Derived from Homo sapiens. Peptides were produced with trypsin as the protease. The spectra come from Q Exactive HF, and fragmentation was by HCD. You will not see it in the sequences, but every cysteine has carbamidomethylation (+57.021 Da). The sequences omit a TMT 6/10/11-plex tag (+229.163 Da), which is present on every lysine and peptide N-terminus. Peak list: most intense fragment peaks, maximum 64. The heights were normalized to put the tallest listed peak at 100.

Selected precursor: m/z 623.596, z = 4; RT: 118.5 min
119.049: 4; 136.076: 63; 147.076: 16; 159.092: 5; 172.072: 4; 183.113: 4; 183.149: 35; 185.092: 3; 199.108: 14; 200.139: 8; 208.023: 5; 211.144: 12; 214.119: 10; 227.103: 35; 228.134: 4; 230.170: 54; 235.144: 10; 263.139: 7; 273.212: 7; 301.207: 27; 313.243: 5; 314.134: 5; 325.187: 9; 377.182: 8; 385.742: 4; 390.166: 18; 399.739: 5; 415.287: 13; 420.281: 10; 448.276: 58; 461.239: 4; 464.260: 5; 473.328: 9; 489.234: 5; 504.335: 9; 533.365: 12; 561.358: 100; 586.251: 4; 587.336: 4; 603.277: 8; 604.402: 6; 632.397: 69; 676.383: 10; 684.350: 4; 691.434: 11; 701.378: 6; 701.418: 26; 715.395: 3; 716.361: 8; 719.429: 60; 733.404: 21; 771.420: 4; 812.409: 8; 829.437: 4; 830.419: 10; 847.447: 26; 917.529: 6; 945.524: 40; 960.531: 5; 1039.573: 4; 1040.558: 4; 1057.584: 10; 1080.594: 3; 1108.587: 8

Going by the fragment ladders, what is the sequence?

The precursor ion (m/z 623.596, charge 4+) has a neutral mass of 2490.355 Da.

y ladder (C-terminus first), start = water + proton (19.018):
y1 147.076: +128.058 = Q
y2 504.335: +357.259 = K(+229.16)
y4 676.383: +172.048 = tentatively D + G, order unknown
y5 733.404: +57.021 = G
y6 847.447: +114.043 = N
y7 960.531: +113.084 = L/I
y8 1057.584: +97.053 = P
Beyond the last y ion, up to the whole peptide (MH+): 1433.78 = a stretch that the mass alone does not identify

From a start of one proton (1.007), the b ions read from the N-terminal end:
b1 301.207: +300.200 = A with the terminal +229.16
b2 448.276: +147.069 = F
b3 561.358: +113.082 = L/I
b4 632.397: +71.039 = A
b5 719.429: +87.032 = S
b7 945.524: +226.095 = tentatively E + P, order unknown
b8 1108.587: +163.063 = Y

Joining the ladders at b 1108.587 and y 1057.584: 326.20 = a stretch that the mass alone does not identify

So far the sequence reads AFLAS(226.095 Da)Y(326.20 Da)PLNG(172.048 Da)KQ, with masses in place of the unread parts. L = Leu or Ile.

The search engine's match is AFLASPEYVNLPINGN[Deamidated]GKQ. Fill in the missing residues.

The gap of 226.095 is PE, calculated 226.095.
The gap of 326.20 is VNL, calculated 326.195.
The gap of 172.048 is N[Deamidated]G, calculated 172.048.
The peptide's calculated mass is 2490.352 Da.

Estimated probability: 0.90
Annotated peaks: 561.358 [b3] | 632.397 [b4] | 136.076 [imm. Y] | 719.429 [b5] | 448.276 [b2] | 230.170 [cleaved tag] | 945.524 [b7] | 183.149 [int. LP-CO] | 227.103 [int. PE] | 301.207 [b1] | 701.418 [b5-H2O] | 847.447 [y6] | 733.404 [y5] | 390.166 [int. PEY] | 147.076 [y1] | 199.108 [int. PE-CO] | 415.287 [int. GK] | 211.144 [int. LP] | 533.365 [a3] | 691.434 [a5] | 214.119 [int. VN] | 830.419 [y6-NH3] | 235.144 [int. YV-CO] | 1057.584 [y8] | 420.281 [a2] | 676.383 [y4] | 325.187 [int. NLP] | 504.335 [y2] | 377.182 [int. YVN] | 200.139 [int. NL-CO] | 1108.587 [b8] | 716.361 [int. PEYVNL] | 603.277 [int. PEYVN] | 263.139 [int. YV] | 273.212 [a1] | 917.529 [a7] | 604.402 [a4] | 489.234 [int. PEYV] | 960.531 [y7] | 314.134 [int. SPE] | 829.437 [y13-H2O++] | 172.072 [int. NG] | 228.134 [int. NL] | 1040.558 [y8-NH3] | 587.336 [int. GN[Deamidated]GK] | 1080.594 [a8] | 185.092 [int. SP]